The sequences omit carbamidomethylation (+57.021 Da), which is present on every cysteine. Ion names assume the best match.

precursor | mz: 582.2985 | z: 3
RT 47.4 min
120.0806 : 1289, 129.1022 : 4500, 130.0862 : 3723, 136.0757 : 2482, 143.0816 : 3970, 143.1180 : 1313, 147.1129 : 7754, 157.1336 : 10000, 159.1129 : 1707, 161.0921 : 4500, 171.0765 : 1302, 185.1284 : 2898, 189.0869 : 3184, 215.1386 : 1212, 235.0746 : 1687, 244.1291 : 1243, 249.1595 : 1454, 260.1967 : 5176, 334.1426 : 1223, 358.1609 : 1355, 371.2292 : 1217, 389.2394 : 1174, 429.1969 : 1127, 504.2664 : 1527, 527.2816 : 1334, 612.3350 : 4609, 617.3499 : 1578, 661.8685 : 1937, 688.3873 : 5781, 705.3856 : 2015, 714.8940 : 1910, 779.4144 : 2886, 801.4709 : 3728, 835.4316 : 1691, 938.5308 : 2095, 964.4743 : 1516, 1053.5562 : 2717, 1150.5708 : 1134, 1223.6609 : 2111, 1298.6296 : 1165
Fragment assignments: 147.11 y(1), 260.20 y(2), 389.24 y(3), 504.27 y(4), 617.35 y(5), 688.39 y(6), 801.47 y(7), 938.53 y(8), 1053.56 y(9), 527.28 y(9)++, 1223.66 y(11), 612.34 y(11)++, 661.87 y(12)++, 705.39 y(13)++, 189.09 b(2), 129.10 y(1)-H2O, 130.09 y(1)-NH3, 371.23 y(3)-H2O, 171.08 b(2)-H2O, 161.09 a(2), 157.13 internal LA-CO, 185.13 internal LA, 235.07 internal M(+15.99)S, 244.13 internal SVG, 334.14 internal M(+15.99)SV, 358.16 internal LDE, 429.20 internal ALDE
Sequence: STM(+15.99)SVGIDHLALDEIK - 0.99
PTMs: oxidation on M3; Chemical formula: C74H125N19O27S; Theoretical neutral mass: 1743.8713 Da; Precursor error: +1.4 ppm; Explained intensity: 77%; Order not shown by the fragments: S1-T2, G6-I7

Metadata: Derived from Homo sapiens. The data were collected using HCD fragmentation.